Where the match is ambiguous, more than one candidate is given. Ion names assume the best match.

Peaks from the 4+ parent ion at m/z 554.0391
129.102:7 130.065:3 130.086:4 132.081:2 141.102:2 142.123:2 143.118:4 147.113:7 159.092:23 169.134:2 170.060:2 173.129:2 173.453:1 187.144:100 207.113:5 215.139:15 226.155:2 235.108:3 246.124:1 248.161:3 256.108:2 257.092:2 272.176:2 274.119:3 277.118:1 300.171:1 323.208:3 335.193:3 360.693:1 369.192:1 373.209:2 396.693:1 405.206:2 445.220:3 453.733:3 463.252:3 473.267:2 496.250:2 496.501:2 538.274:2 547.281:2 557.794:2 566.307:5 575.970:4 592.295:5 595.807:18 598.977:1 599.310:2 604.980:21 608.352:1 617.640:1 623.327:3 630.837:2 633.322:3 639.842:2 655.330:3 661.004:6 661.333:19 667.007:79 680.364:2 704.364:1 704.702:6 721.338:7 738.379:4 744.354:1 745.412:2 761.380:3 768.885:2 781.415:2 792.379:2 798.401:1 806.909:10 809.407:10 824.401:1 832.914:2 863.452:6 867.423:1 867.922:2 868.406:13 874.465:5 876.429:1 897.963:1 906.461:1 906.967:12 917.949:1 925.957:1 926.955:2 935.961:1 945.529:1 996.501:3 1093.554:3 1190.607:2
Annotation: 147.113 [y_1]; 248.161 [y_2]; 335.193 [y_3]; 463.252 [y_4]; 592.295 [y_5]; 721.338 [y_6]; 868.406 [y_7]; 996.501 [y_8]; 1093.554 [y_9]; 547.281 [y_9(2+)]; 1190.607 [y_10]; 595.807 [y_10(2+)]; 806.909 [y_13(2+)]; 538.274 [y_13(3+)]; 863.452 [y_14(2+)]; 575.970 [y_14(3+)]; 906.967 [y_15(2+)]; 604.980 [y_15(3+)]; 667.007 [y_16(3+)]; 704.702 [y_17(3+)]; 215.139 [b_2]; 129.102 [y_1-H2O]; 130.086 [y_1-NH3]; 798.401 [y_13-NH3(2+)]; 897.963 [y_15-H2O(2+)]; 360.693 [b_6-H2O(2+)]; 187.144 [a_2]; 738.379 [precursor(3+)]; 226.155 [PK internal]; 246.124 [WS-CO internal]; 256.108 [WS-H2O internal]; 272.176 [LW-CO internal]; 274.119 [WS internal]; 277.118 [FE internal]; 300.171 [LW internal]; 323.208 [PPK internal]
Matches:
1. TLWSIHREPPKFEEQSTK 99%
Calculated mass: 2212.1277 Da | Precursor mass error: -0.2 ppm | Backbone bonds with an ion: 15 of 17 | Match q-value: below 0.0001 | Source protein: ATP synthase subunit beta (atpD, A0AA86AK08) | Order not fixed by the main ion series: H6-E8

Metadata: The study covers Sulfurospirillum multivorans and Sulfurospirillum cavolei NBRC 109482. Conditions of this sample: material: cells; extract: crude extract, short SDS gel cleanup. The enzyme used for digestion was trypsin. Tandem mass spectra were obtained on Orbitrap Fusion by means of HCD fragmentation.